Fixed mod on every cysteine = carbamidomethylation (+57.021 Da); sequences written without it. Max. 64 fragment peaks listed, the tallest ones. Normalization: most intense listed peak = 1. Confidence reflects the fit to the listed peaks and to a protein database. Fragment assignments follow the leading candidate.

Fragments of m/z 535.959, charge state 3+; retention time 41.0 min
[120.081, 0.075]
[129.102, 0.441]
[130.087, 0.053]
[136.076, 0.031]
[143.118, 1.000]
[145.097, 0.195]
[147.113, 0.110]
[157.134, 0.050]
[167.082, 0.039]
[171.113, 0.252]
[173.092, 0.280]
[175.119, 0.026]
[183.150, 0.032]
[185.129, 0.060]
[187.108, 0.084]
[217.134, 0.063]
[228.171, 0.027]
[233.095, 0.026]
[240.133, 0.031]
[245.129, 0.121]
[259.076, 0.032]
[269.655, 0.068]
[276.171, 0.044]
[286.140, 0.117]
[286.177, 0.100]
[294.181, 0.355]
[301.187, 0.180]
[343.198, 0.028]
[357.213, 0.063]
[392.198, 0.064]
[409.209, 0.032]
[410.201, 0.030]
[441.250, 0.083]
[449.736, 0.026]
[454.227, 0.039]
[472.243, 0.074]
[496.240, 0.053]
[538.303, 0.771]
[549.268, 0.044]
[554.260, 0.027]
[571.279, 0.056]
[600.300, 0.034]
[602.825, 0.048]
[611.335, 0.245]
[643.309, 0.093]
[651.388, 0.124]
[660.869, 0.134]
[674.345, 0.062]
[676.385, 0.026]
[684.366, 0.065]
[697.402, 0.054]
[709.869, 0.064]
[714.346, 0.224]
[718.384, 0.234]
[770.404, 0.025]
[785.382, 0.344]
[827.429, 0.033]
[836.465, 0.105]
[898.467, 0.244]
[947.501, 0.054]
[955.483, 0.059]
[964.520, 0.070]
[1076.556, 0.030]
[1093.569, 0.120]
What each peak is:
- y(1), 147.113
- y(2), 294.181
- y(3), 441.250
- y(4), 538.303
- y(4)(2+), 269.655
- y(5), 651.388
- y(7), 836.465
- y(8), 964.520
- y(9), 1093.569
- y(10)(2+), 611.335
- y(11)(2+), 660.869
- y(12)(2+), 718.384
- b(2), 171.113
- b(3), 286.140
- b(7), 770.404
- b(8), 827.429
- b(9), 955.483
- y(1)-18, 129.102
- y(1)-17, 130.087
- y(2)-18, 276.171
- y(8)-17, 947.501
- y(10)-17(2+), 602.825
- y(12)-17(2+), 709.869
- a(2), 143.118
- internal-PF-28, 217.134
- internal-VK, 228.171
- internal-PF, 245.129
- internal-DVK, 343.198
- internal-VKE, 357.213
- internal-PFF, 392.198
- internal-DVKE, 472.243
- imm. F, 120.081
Peptide call: GLDVKEQGQIPFFK
Probability correct: 99%
Modifications: none | Chemical formula: C75H116N18O21 | Matched intensity: 66% | Measured neutral mass: 1604.855 Da | Order not fixed by the main ion series: G1-L2

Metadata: Sample conditions: run type: standard. Peptide fragmentation: HCD. The sample consists of synthetic peptides.